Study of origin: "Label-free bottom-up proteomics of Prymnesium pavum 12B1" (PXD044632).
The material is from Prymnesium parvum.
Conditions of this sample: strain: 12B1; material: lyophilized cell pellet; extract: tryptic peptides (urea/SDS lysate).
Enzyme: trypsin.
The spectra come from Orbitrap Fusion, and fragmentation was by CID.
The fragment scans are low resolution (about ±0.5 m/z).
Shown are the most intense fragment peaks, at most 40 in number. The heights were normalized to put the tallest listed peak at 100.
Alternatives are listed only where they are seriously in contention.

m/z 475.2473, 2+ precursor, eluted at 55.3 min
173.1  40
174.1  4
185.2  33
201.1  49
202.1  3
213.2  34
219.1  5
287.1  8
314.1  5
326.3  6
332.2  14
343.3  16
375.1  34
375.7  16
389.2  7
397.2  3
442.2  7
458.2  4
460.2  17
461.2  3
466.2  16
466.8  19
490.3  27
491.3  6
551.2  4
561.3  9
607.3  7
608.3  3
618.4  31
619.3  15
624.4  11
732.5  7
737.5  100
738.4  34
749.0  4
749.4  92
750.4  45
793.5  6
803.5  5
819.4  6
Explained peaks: 343.3 -> y3 +PAR | 490.3 -> y4 +F | 561.3 -> y5 +A | 618.4 -> y6 +G | 749.4 -> y7 +M | 375.1 -> y7++ | 201.1 -> b2 +TV | 332.2 -> b3 +M | 389.2 -> b4 +G | 460.2 -> b5 +A | 607.3 -> b6 +F | 326.3 -> y3-NH3 | 314.1 -> b3-H2O | 442.2 -> b5-H2O | 173.1 -> a2 | 466.2 -> parent-H2O++ | 461.2 -> b5 isotope | 491.3 -> y4 isotope | 608.3 -> b6 isotope | 619.3 -> y6 isotope | 750.4 -> y7 isotope
Matches:
1. TVMGAFPAR, probability 99%
Calculated monoisotopic mass: 948.4851 Da | Precursor mass error: -5.3 ppm | Intensity explained: 59% | Bond coverage: 5 of 8 | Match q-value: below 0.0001 | Precursor neutral mass: 948.480 Da | Order not fixed by the main ion series: T1-V2, P7-R9